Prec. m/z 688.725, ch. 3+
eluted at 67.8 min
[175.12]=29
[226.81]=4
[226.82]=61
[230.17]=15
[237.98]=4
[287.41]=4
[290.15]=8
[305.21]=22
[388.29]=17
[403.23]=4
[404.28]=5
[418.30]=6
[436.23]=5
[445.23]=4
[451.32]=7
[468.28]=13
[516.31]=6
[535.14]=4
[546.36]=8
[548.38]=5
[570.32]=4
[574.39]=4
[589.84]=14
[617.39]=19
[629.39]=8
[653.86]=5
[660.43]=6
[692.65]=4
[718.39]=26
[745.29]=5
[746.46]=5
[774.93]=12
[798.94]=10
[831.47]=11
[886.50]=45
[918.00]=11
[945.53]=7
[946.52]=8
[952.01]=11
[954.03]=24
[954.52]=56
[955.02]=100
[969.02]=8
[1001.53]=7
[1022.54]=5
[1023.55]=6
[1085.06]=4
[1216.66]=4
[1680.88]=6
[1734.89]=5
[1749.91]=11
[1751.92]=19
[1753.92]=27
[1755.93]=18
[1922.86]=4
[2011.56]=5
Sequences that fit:
#1 (tmtpro)-YYK(tmtpro)DGAEILIDR (99%)
Molecular formula: C82[13C]14H152N18[15N]4O27 | Share of listed intensity explained: 30% | Backbone bonds with an ion: 9 of 11 | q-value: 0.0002 | Measured neutral mass: 2063.153 Da
Assignments: 175.12 is y1, 290.15 is y2, 403.23 is y3, 516.31 is y4, 629.39 is y5, 886.50 is y8, 1001.53 is y9, 798.94 is y11 2+, 468.28 is b1, 589.84 is b4 2+, 653.86 is b6 2+, 718.39 is b7 2+, 774.93 is b8 2+, 831.47 is b9 2+, 945.53 is b11 2+, 305.21 is whole tag

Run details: The protease here was trypsin. Mass spectrometer: Orbitrap Fusion Lumos.